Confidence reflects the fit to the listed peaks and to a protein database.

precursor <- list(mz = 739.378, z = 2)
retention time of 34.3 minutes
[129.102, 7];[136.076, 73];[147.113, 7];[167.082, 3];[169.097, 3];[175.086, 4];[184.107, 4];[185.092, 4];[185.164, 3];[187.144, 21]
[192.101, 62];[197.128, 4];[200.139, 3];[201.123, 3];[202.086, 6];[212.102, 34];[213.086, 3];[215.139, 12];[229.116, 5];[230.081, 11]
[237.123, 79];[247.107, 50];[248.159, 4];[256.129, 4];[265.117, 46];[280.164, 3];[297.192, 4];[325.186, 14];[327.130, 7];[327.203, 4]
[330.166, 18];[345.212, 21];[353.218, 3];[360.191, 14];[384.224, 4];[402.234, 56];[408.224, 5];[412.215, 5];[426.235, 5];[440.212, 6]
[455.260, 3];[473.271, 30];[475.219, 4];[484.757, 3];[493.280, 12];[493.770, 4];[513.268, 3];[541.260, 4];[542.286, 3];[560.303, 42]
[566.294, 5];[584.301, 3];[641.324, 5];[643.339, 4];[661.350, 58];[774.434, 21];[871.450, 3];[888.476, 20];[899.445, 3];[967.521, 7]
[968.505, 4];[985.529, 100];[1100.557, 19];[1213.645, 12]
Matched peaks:
y(1)-H2O 129.10
imm. Y 136.08
y(1) 147.11
internal PN-CO 184.11
internal DP-CO 185.09
internal TL-CO 187.14
internal TL-H2O 197.13
internal LD-CO 201.12
internal PN 212.10
internal DP 213.09
internal TL 215.14
internal LD 229.12
a(2) 237.12
b(2)-H2O 247.11
y(2) 248.16
internal GPT 256.13
b(2) 265.12
internal PNI 325.19
internal DPN 327.13
y(3)-H2O 327.20
internal TLD 330.17
y(3) 345.21
b(3)-H2O 360.19
y(4)-H2O 384.22
y(4) 402.23
internal PNIT 426.24
internal LDPN 440.21
y(5)-H2O 455.26
y(5) 473.27
b(4)-H2O 475.22
y(10)-NH3^2+ 484.76
internal PNITS 513.27
y(6) 560.30
internal PNITSA 584.30
y(7)-H2O 643.34
y(7) 661.35
y(8) 774.43
y(9)-NH3 871.45
y(9) 888.48
y(10)-H2O 967.52
y(10)-NH3 968.51
y(10) 985.53
y(11) 1100.56
y(12) 1213.65
First choice: YTLDPNITSAGPTK (very strong, 99%)
Elemental formula: C65H104N16O23
Measured neutral mass: 1476.741 Da
Order taken from the database: Y1-T2

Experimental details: Experimental condition: run type: standard. These are HCD spectra. Sample: chemically synthesised peptides.